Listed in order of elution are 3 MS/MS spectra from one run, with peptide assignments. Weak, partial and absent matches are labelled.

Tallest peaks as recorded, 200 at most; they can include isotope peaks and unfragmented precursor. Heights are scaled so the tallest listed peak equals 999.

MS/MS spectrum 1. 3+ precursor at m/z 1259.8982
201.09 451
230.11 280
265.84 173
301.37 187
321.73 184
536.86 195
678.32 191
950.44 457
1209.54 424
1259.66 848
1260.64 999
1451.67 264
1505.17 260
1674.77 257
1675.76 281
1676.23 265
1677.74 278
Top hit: AETQPELGTWGDGKGEDELSPEEIQMFEQENQR
Confidence in the match: low, 60%
Could also be: n/a
Explained peaks: y7 at 950.44, y9 at 1209.54, y11 at 1451.67, y26^2+ at 1505.17, b2 at 201.09, int. TQ at 230.11

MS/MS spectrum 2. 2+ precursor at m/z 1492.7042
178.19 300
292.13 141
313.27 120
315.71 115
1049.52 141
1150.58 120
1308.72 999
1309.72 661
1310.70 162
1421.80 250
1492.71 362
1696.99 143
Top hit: YQTDC(cam)APNNGYFMIPLYDKGDFILK at M+1
Confidence in the match: low, 60%
Could also be: n/a
Explained peaks: y11 at 1308.72, y12 at 1421.80, b2 at 292.13, y11 13C at 1309.72

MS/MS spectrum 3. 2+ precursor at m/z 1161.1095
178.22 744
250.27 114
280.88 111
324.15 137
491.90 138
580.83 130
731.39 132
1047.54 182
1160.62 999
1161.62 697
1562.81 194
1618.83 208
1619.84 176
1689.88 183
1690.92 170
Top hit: QEFLLAGPGGLGMFATVAGISQR at M+1
Confidence in the match: low, 60%
Could also be: n/a
Explained peaks: y17 at 1618.83, b17 at 1689.88, y17 13C at 1619.84

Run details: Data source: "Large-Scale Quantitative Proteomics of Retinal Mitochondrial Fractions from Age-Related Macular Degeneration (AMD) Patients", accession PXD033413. The sample material stems from Homo sapiens. Sample conditions: material: retinal pigment epithelium, organelle-enriched fraction; clinical group: no AMD (Minnesota Grading System stage 1). Cleaved with trypsin. What were the spectra measured on? Orbitrap Fusion Lumos.